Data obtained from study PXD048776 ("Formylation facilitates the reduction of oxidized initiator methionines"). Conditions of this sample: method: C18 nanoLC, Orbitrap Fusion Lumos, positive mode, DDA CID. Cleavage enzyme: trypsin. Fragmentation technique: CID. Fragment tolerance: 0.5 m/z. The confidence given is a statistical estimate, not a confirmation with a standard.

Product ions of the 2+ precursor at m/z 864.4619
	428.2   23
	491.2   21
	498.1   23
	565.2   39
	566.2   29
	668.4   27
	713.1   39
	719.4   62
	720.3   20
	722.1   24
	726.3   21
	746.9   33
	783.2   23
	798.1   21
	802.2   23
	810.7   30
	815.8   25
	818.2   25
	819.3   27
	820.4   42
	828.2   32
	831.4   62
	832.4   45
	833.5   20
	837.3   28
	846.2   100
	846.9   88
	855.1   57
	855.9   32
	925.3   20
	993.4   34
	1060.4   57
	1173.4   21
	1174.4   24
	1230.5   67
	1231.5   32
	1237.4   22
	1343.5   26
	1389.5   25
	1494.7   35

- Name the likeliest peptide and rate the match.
  ADVVLGLDNNLLDAASK
Estimated confidence: firm
Other candidates: nothing close

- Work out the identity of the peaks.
  y(12) 1230.5
y(8) 831.4
y(10) 1060.4
parent-H2O++ 855.1
b(15) 1494.7
b(10)-H2O 993.4
y(12) isotope 1231.5
b(7) 668.4
y(13) 1343.5
y(14)++ 722.1
b(8) 783.2
b(5) 498.1
y(5) 491.2
y(11) 1173.4